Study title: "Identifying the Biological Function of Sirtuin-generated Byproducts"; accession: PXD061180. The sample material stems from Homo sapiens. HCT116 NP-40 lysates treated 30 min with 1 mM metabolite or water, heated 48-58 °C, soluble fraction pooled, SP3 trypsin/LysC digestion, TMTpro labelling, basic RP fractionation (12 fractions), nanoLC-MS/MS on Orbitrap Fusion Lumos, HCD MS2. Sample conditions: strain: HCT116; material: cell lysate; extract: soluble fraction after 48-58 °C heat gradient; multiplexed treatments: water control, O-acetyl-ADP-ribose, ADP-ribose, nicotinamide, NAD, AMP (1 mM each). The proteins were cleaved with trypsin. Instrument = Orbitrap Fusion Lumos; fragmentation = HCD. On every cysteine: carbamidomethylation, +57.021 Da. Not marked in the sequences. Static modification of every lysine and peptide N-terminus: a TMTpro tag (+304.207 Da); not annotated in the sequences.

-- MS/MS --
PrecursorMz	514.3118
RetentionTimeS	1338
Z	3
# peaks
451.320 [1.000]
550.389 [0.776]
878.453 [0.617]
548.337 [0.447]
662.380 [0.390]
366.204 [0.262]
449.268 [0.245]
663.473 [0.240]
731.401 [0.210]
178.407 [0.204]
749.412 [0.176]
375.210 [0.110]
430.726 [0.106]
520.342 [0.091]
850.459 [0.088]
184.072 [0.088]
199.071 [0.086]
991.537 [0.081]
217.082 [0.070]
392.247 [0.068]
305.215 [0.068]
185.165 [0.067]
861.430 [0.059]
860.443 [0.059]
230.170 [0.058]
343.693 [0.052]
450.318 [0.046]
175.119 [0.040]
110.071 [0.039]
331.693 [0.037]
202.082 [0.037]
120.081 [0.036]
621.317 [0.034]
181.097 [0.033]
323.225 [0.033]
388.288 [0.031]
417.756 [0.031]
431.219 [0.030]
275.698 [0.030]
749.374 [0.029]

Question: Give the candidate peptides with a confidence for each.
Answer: SGVNSELVK
Estimated confidence: secure

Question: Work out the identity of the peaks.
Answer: 451.320 is y1, 550.389 is y2, 275.698 is y2²⁺, 663.473 is y3, 392.247 is b1, 449.268 is b2, 548.337 is b3, 662.380 is b4, 749.412 is b5, 878.453 is b6, 991.537 is b7, 731.401 is b5-H2O, 860.443 is b6-H2O, 861.430 is b6-NH3, 520.342 is a3, 850.459 is a6, 184.072 is internal-NS-H2O, 199.071 is internal-SE-H2O, 202.082 is internal-NS, 217.082 is internal-SE, 305.215 is tag ion

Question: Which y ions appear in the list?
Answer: y1, y2 and y3.

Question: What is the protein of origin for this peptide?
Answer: Protein DEK (DEK, P35659), residues 169 to 177.

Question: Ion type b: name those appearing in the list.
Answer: b1, b2, b3, b4, b5, b6 and b7.